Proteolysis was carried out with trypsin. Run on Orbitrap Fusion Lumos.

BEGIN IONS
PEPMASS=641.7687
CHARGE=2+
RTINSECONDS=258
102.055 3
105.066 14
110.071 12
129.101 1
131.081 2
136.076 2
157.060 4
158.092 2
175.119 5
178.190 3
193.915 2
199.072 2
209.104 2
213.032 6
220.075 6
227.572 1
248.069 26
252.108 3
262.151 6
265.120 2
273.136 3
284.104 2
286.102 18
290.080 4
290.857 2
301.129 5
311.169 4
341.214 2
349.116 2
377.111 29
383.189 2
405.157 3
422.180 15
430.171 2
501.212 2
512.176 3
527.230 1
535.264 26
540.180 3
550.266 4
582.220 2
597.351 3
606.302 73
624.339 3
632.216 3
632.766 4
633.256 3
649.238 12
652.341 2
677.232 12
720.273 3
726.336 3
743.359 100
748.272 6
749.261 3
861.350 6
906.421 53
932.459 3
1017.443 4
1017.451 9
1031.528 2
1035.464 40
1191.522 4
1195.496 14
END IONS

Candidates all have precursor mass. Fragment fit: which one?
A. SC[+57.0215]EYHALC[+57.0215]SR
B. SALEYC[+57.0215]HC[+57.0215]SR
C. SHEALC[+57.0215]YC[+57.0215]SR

Result: A, SC[+57.0215]EYHALC[+57.0215]SR.

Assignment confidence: 99%
Fragment assignments: y6 = 743.359, y5 = 606.302, y7 = 906.421, y8 = 1035.464, b3 = 377.111, y4 = 535.264, b2 = 248.069, y3 = 422.180, y9 = 1195.496, b5 = 677.232, imm H = 110.071, a5 = 649.238, y8-H2O = 1017.451, a2 = 220.075, y2 = 262.151, b6 = 748.272, b7 = 861.350, y1 = 175.119, internal-YH = 301.129, internal-C[+57.0215]E = 290.080, prec-H2O²⁺ = 632.766, internal-YH-CO = 273.136, b4 = 540.180, y6-NH3 = 726.336, a4 = 512.176, y3-NH3 = 405.157, imm E = 102.055, prec-NH3²⁺ = 633.256, a6 = 720.273, internal-HA = 209.104, internal-EYH = 430.171, a3 = 349.116, imm Y = 136.076, y1-NH3 = 158.092